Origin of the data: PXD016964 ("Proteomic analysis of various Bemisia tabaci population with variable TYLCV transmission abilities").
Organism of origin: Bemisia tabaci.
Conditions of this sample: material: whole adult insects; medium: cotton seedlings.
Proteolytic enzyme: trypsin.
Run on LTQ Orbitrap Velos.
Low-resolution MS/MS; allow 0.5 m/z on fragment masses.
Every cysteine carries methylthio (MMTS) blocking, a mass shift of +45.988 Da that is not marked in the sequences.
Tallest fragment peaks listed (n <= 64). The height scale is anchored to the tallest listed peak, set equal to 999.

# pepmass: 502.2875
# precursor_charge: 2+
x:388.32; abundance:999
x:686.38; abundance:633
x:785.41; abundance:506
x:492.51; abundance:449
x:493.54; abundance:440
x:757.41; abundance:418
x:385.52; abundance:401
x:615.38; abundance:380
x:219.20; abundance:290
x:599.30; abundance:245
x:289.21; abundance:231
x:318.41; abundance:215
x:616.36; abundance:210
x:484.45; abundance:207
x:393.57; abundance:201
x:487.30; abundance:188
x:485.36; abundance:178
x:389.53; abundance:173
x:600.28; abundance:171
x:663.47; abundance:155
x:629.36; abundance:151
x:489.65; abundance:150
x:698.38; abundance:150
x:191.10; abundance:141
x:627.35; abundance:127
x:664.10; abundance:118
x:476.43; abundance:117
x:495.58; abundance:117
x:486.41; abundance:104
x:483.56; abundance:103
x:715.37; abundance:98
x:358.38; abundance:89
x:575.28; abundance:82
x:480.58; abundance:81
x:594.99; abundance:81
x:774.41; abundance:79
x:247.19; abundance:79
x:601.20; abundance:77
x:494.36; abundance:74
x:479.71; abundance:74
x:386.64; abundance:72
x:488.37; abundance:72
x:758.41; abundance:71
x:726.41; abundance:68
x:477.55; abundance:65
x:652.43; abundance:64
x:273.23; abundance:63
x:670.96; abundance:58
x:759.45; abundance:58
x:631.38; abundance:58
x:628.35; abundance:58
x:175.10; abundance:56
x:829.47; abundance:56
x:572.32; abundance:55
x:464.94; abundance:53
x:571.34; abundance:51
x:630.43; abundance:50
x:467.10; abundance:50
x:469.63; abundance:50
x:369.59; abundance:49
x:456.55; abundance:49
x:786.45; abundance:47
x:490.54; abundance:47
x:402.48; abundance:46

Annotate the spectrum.
y1 at 175.10 | y2 at 289.21 | y3 at 388.32 | y5 at 615.38 | y6 at 686.38 | y7 at 785.41 | y7^2 at 393.57 | b2 at 219.20 | b7 at 715.37 | b8 at 829.47 | b6-17 at 599.30 | b7-17 at 698.38 | a2 at 191.10 | y7 M+1 at 786.45

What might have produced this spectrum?
AFVANLVNR, probability 0.99